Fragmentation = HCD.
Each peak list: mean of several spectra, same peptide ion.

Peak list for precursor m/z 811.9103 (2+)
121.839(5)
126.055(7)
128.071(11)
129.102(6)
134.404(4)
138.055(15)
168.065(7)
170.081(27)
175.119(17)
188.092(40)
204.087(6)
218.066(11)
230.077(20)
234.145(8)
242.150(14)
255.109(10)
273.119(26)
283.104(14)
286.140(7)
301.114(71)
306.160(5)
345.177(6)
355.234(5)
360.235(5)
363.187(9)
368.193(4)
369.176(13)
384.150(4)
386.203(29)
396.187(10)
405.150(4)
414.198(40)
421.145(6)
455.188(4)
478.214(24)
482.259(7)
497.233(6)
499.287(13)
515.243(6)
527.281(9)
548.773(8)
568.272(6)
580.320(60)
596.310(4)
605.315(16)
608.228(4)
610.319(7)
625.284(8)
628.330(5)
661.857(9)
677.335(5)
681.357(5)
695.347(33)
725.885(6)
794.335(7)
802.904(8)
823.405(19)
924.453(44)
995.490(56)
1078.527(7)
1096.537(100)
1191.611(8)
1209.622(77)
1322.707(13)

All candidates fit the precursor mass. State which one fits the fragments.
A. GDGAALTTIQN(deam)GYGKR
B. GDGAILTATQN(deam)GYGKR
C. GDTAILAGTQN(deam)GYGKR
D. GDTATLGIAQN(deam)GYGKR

B, i.e. GDGAILTATQN(deam)GYGKR. Tally of matched b and y ions: 10 for A, 19 for B, 7 for C and 6 for D.

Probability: 99%
Ions assigned:
m/z 175.119: y1
m/z 360.235: y3
m/z 580.320: y5
m/z 695.347: y6
m/z 823.405: y7
m/z 924.453: y8
m/z 995.490: y9
m/z 1096.537: y10
m/z 548.773: y10++
m/z 1209.622: y11
m/z 605.315: y11++
m/z 1322.707: y12
m/z 661.857: y12++
m/z 725.885: y14++
m/z 230.077: b3
m/z 301.114: b4
m/z 414.198: b5
m/z 527.281: b6
m/z 628.330: b7
m/z 1078.527: y10-H2O
m/z 1191.611: y11-H2O
m/z 596.310: y11-H2O++
m/z 283.104: b4-H2O
m/z 396.187: b5-H2O
m/z 610.319: b7-H2O
m/z 681.357: b8-H2O
m/z 273.119: a4
m/z 386.203: a5
m/z 499.287: a6
m/z 802.904: parent-H2O++
m/z 242.150: int(GAI)
m/z 355.234: int(GAIL)